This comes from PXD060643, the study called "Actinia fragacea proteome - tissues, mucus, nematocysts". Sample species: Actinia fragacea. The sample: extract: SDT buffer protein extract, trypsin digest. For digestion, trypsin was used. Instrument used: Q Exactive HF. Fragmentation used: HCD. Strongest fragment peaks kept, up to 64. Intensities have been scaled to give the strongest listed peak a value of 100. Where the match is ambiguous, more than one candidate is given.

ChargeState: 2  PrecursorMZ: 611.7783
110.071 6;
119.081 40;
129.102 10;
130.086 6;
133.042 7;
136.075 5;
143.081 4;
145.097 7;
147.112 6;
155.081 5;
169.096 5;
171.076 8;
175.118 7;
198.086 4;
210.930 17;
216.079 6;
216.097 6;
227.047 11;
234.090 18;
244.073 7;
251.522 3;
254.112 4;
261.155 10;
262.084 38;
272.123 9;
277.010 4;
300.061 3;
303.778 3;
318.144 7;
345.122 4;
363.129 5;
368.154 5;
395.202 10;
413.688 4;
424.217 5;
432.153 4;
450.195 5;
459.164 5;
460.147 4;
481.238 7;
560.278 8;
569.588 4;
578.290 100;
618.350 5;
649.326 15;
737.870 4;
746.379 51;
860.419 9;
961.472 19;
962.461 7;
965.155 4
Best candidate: TC(cam)TNPAPGYGGK
Estimated confidence: 0.99
Formula: C51H79N15O18S
Error: -2.3 ppm
Bond coverage: 9 of 11
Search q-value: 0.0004
Measured neutral mass: 1221.542 Da
Ions assigned: y6 (578.290), y8 (746.379), b2 (262.084), y10 (961.472), a2 (234.090), y7 (649.326), y3 (261.155), y1-H2O (129.102), y9 (860.419), b2-H2O (244.073), immonium C(cam) (133.042), y5 (481.238), internal PGY (318.144), y1-NH3 (130.086), y1 (147.112), internal TN (216.097), b4-H2O (459.164), immonium Y (136.075), internal PA (169.096), b3 (363.129), internal PG (155.081), y4 (424.217), b3-H2O (345.122), internal TN-H2O (198.086), b4-NH3 (460.147)